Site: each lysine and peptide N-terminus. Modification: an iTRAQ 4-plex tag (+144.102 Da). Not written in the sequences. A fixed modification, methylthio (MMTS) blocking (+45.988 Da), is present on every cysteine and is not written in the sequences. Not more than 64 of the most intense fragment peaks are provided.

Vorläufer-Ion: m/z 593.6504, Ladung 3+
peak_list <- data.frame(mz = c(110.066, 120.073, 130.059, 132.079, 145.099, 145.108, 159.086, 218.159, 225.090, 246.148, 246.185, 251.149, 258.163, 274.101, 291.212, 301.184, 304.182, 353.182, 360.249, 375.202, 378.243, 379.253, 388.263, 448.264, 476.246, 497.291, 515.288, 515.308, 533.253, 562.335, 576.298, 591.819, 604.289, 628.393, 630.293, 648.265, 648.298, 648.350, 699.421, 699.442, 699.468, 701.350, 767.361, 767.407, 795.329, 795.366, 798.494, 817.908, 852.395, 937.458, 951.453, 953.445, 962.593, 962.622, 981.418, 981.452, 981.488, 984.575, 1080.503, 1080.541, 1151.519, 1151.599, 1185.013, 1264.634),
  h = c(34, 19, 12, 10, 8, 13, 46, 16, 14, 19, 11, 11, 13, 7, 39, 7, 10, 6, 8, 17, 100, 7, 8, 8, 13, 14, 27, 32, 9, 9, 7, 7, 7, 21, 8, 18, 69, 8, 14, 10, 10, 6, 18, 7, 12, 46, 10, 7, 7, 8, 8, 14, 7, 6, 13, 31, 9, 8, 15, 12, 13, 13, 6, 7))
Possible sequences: {"TETGDFWVALHSK": "99%"}
Modified residues: only the fixed ones; Chemical formula: C76[13C]6H123N19[15N]2O23; Monoisotopic mass: 1777.9243 Da; Precursor mass error: +2.9 ppm; Intensity explained: 49%; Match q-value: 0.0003; Measured neutral mass: 1777.929 Da
Fragment annotation: a1 = 218.159; internal LH = 251.149; y1 = 291.212; b2 = 375.202; y2 = 378.243; b3 = 476.246; y3-H2O = 497.291; y3 = 515.308; y4 = 628.393; b5-H2O = 630.293; b5 = 648.298; y5 = 699.421; b11 2+ = 701.350; y12 2+ = 767.407; b6 = 795.366; y6 = 798.494; a7 = 953.445; b7 = 981.452; y7 = 984.575; b8 = 1080.503; b10 = 1264.634

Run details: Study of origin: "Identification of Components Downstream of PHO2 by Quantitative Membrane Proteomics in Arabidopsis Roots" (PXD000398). The material is from Arabidopsis thaliana. Sample details: material: root; fraction: SCX fraction 48. Digestion enzyme: trypsin. MS instrument: TripleTOF 5600.